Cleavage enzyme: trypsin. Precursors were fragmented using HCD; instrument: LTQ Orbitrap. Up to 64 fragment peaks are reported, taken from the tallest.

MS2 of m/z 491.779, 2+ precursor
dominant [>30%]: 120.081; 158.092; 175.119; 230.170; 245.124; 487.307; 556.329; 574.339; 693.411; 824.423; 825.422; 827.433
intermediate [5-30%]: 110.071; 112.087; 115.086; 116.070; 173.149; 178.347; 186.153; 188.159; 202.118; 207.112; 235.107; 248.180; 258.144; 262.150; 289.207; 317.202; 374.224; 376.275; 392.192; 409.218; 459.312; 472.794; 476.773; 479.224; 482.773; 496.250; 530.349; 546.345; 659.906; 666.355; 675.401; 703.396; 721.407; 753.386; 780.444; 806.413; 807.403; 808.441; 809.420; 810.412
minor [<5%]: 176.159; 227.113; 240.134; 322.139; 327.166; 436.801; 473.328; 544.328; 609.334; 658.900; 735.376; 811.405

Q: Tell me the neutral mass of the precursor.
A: It is 981.543 Da, since (m/z − 1.00728) × 2 gives that value.

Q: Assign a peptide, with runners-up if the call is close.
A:
- [+229.1629]-SGLSFSR: 0.99

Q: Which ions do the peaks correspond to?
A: {"175.119": "y_1", "262.150": "y_2", "409.218": "y_3", "496.250": "y_4", "609.334": "y_5", "666.355": "y_6", "317.202": "b_1", "374.224": "b_2", "487.307": "b_3", "574.339": "b_4", "721.407": "b_5", "808.441": "b_6", "158.092": "y_1-NH3", "245.124": "y_2-NH3", "392.192": "y_3-NH3", "479.224": "y_4-NH3", "556.329": "b_4-H2O", "703.396": "b_5-H2O", "289.207": "a_1", "459.312": "a_3", "546.345": "a_4", "693.411": "a_5", "780.444": "a_6", "482.773": "prec-H2O++", "207.112": "int. SF-CO", "235.107": "int. SF", "240.134": "int. GLS-H2O", "258.144": "int. GLS", "322.139": "int. SFS", "112.087": "immonium R-NH3", "120.081": "immonium F", "230.170": "tag ion"}

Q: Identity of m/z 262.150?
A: The m/z 262.150 peak is y_2, meaning the last 2 residues (SR), charge 1+.

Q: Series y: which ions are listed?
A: y1, y2, y3, y4, y5 and y6.

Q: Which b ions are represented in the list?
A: b1, b2, b3, b4, b5 and b6.